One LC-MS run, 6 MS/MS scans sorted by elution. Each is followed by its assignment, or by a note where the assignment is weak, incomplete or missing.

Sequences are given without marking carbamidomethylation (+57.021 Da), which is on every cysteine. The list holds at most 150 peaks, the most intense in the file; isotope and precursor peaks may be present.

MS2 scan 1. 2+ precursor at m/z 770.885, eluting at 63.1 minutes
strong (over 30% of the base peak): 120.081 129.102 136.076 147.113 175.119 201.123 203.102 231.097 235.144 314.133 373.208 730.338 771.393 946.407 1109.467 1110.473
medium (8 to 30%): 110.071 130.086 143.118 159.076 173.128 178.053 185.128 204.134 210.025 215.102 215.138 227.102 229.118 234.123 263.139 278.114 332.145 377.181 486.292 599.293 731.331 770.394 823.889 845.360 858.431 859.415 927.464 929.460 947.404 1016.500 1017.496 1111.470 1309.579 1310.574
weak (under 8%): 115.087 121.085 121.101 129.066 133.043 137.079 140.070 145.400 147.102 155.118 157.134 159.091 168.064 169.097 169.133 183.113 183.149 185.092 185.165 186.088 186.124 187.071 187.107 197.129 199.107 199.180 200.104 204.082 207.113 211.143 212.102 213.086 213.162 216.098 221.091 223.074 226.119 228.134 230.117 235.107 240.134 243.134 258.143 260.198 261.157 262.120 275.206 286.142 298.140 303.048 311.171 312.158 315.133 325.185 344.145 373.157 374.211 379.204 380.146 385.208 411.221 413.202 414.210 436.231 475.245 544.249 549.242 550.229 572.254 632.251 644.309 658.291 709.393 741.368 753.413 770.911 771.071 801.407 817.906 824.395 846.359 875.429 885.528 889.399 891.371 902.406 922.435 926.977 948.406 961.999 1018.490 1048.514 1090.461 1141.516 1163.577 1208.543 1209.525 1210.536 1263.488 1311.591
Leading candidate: VYNFSAGPSMLPEK selected as M+1
Conf.: secure
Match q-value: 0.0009 | Residues whose order the peaks leave open: V1-Y2, P8-M10, P12-E13
Annotated peaks:
m/z 136.076: Y immonium
m/z 129.102: y1-H2O
m/z 373.208: y3
m/z 235.144: a2
m/z 120.081: F immonium
m/z 147.113: y1
m/z 1016.500: y10
m/z 858.431: y8
m/z 377.181: b3
m/z 263.139: b2
m/z 130.086: y1-NH3
m/z 929.460: y9
m/z 1017.496: y10 M+1
m/z 486.292: y4
m/z 216.098: int(SAG)
m/z 1163.577: y11
m/z 801.407: y7
m/z 226.119: int(AGP)
m/z 374.211: y3 M+1
m/z 258.143: y2-H2O
m/z 121.085: F immonium M+1
m/z 137.079: Y immonium M+1

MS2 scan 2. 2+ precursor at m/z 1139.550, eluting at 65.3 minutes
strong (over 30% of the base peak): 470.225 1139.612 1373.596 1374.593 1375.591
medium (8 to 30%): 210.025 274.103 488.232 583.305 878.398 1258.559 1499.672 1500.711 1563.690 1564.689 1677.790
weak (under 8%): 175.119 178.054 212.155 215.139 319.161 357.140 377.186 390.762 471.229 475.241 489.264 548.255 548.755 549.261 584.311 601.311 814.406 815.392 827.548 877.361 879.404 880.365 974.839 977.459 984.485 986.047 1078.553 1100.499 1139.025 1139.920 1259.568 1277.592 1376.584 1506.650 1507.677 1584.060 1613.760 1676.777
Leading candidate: SDAITIIGGGDSAAAVNQM[+15.9949]GLGDK selected as M+1
Conf.: probable
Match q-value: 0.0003 | Residues whose order the peaks leave open: S1-A3, I4-T5, G9-D11, S12-A15, N17-M19, G20-L21, G22-K24
Annotated peaks:
m/z 470.225: b5-H2O
m/z 274.103: b3
m/z 1564.689: y17 M+1
m/z 1563.690: y17
m/z 583.305: b6-H2O
m/z 878.398: y8
m/z 488.232: b5
m/z 1677.790: y18 M+1
m/z 1676.777: y18
m/z 1277.592: y13
m/z 977.459: y9
m/z 879.404: y8 M+1
m/z 319.161: y3
m/z 1506.650: y16
m/z 584.311: b6-H2O M+1
m/z 601.311: b6
m/z 489.264: y5
m/z 471.229: b5-H2O M+1

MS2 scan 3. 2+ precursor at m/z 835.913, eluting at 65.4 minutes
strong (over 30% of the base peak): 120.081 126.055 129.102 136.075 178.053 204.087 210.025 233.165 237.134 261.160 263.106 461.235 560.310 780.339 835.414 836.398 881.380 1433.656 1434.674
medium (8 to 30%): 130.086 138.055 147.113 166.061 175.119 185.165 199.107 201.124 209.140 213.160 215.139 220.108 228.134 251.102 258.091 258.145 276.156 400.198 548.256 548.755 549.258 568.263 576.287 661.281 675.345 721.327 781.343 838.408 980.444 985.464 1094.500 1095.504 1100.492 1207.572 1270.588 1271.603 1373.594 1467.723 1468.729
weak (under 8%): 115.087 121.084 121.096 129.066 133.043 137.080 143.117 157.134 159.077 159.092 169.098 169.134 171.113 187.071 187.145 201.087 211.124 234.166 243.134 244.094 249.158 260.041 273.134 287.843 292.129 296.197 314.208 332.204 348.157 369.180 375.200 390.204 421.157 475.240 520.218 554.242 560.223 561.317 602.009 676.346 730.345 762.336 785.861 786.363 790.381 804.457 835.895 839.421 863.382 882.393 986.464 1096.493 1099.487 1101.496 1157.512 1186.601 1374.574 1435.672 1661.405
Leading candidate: VHYGLDYFDASINR selected as M+1
Conf.: probable
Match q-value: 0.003 | Residues whose order the peaks leave open: G4-L5, Y7-F8, A10-N13
Annotated peaks:
m/z 237.134: b2
m/z 136.075: Y immonium
m/z 120.081: F immonium
m/z 1433.656: y12
m/z 560.310: y5
m/z 1270.588: y11
m/z 985.464: y8
m/z 175.119: y1
m/z 1100.492: y9
m/z 675.345: y6
m/z 209.140: a2
m/z 400.198: b3
m/z 1101.496: y9 M+1
m/z 786.363: y13^2 M+1
m/z 986.464: y8 M+1
m/z 676.346: y6 M+1
m/z 785.861: y13^2
m/z 137.080: Y immonium M+1
m/z 561.317: y5 M+1
m/z 121.084: F immonium M+1

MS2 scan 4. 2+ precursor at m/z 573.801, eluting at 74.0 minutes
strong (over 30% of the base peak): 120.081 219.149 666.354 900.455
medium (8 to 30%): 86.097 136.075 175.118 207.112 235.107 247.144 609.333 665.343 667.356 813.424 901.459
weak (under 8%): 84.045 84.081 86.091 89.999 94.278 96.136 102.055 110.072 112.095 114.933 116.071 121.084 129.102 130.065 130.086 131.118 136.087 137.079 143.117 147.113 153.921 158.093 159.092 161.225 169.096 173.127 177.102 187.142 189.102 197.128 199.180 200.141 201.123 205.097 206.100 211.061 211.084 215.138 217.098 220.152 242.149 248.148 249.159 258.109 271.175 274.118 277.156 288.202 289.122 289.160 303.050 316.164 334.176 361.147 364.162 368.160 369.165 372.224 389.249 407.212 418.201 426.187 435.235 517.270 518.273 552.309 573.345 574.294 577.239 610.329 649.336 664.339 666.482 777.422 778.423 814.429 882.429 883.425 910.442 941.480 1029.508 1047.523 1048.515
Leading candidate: VFSFGGYTLR
Conf.: secure
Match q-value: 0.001 | Cleavage: one end was not made by the enzyme | Residues whose order the peaks leave open: none
Annotated peaks:
m/z 120.081: F immonium
m/z 900.455: y8
m/z 219.149: a2
m/z 666.354: y6
m/z 247.144: b2
m/z 901.459: y8 M+1
m/z 86.097: L/I immonium
m/z 136.075: Y immonium
m/z 813.424: y7
m/z 207.112: int(FS-CO)
m/z 175.118: y1
m/z 667.356: y6 M+1
m/z 609.333: y5
m/z 235.107: int(FS)
m/z 1047.523: y9
m/z 316.164: b3-H2O
m/z 334.176: b3
m/z 220.152: a2 M+1
m/z 814.429: y7 M+1
m/z 137.079: Y immonium M+1
m/z 177.102: int(FG-CO)
m/z 121.084: F immonium M+1
m/z 205.097: int(FG)
m/z 288.202: y2
m/z 883.425: y8-NH3
m/z 552.309: y4
m/z 248.148: b2 M+1
m/z 389.249: y3
m/z 215.138: int(TL)
m/z 158.093: y1-NH3
m/z 271.175: y2-NH3
m/z 372.224: y3-NH3
m/z 187.142: int(TL-CO)
m/z 1029.508: y9-H2O
m/z 206.100: int(FG) M+1
m/z 217.098: int(FS-H2O)
m/z 407.212: y7^2
m/z 197.128: int(TL-H2O)

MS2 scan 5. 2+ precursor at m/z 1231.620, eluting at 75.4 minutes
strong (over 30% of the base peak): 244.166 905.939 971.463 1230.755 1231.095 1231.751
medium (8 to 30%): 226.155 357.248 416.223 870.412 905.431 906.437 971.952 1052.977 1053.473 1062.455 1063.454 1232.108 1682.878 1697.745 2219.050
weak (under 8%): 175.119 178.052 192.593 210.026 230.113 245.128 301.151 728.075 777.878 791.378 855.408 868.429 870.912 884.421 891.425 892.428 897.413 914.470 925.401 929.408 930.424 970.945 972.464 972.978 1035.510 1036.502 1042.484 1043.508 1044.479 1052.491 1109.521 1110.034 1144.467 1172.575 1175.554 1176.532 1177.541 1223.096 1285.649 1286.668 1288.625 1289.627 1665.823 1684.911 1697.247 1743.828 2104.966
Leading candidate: TGAAFADYGAHIIHGAANAMYLPK selected as M+2
Conf.: uncertain
Other contenders: TGAAFADYGAHLIHGAANAMYLPK selected as M+2 (uncertain)
These differ only by I and L, which have the same mass.
Annotated peaks (best match):
m/z 244.166: y2
m/z 905.939: b19^2 M+1
m/z 971.463: y18^2
m/z 905.431: b19^2
m/z 357.248: y3
m/z 906.437: b19^2 M+2
m/z 226.155: y2-H2O
m/z 1063.454: b11 M+1
m/z 1062.455: b11
m/z 230.113: b3
m/z 970.945: b20^2
m/z 1175.554: b12
m/z 1288.625: b13
m/z 1289.627: b13 M+1
m/z 301.151: b4
m/z 1052.491: b21^2
m/z 1172.575: y11
m/z 1035.510: y10
m/z 1285.649: y12
m/z 925.401: b10

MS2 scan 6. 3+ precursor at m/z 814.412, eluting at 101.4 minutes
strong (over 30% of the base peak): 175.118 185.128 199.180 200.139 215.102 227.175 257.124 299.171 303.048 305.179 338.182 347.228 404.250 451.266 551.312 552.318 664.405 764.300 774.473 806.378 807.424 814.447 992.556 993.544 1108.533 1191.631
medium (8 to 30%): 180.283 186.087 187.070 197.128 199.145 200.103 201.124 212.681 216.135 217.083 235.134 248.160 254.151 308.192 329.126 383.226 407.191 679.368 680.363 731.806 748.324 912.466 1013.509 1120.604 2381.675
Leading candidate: VDEAYDAVSDIAAQGGTILFVGTK selected as M+1
Conf.: probable
Other contenders: VDEAYDAVSDIAAQ[+0.9840]GGTILFVGTK (outside chance)
Deamidation and a 13C precursor both add about 1 Da.
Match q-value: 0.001 | Residues whose order the peaks leave open: V1-D2, E3-A4, Y5-A7, V8-Q14, G15-I18, T23-K24
Annotated peaks (best match):
m/z 992.556: y10
m/z 764.300: b7
m/z 305.179: y3
m/z 552.318: y11-NH3^2
m/z 215.102: b2
m/z 664.405: y6
m/z 404.250: y4
m/z 551.312: y5
m/z 248.160: y2
m/z 1013.509: y20^2

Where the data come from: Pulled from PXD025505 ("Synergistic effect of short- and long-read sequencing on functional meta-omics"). Recorded for this sample: organism: human gut metagenome; material: feces; clinical group: healthy; extract: protein fraction from sequential DNA/RNA/protein extraction, in-gel tryptic digest. The protein sample was treated with trypsin for digestion. Instrument of acquisition: Q Exactive HF.